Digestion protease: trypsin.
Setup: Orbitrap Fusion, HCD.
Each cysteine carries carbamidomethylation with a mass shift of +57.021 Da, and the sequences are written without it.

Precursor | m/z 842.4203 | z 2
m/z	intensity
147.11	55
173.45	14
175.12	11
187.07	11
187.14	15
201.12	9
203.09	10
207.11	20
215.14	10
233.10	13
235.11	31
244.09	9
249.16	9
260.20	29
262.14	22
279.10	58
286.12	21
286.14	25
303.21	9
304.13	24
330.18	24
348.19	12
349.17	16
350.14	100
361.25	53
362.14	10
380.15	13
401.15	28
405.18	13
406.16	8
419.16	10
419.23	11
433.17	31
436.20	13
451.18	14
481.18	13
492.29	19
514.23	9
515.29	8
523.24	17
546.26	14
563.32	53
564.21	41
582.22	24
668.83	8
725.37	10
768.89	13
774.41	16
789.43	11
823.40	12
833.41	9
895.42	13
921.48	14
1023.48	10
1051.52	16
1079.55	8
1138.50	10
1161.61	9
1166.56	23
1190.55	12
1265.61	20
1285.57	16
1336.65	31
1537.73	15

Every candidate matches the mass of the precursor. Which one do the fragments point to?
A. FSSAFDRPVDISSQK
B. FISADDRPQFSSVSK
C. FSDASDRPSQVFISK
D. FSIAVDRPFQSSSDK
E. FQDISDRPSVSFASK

Best fit: D
Series b and y, matched ions: 6 for A, 8 for B, 7 for C, 18 for D and 4 for E.

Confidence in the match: very strong, 99%
Ions assigned:
| m/z | ion |
|---|---|
| 147.11 | y1 |
| 1336.65 | y12 |
| 235.11 | b2 |
| 286.14 | int(AVD) |
| 330.18 | b3-H2O |
| 262.14 | y2 |
| 1265.61 | y11 |
| 207.11 | a2 |
| 523.24 | y5 |
| 349.17 | y3 |
| 1051.52 | y9 |
| 1537.73 | b14 |
| 768.89 | y14^2+ |
| 895.42 | y8 |
| 436.20 | y4 |
| 348.19 | b3 |
| 419.23 | b4 |
| 789.43 | b7 |
| 725.37 | y13^2+ |
| 833.41 | parent-H2O^2+ |
| 1161.61 | b10 |
| 668.83 | y12^2+ |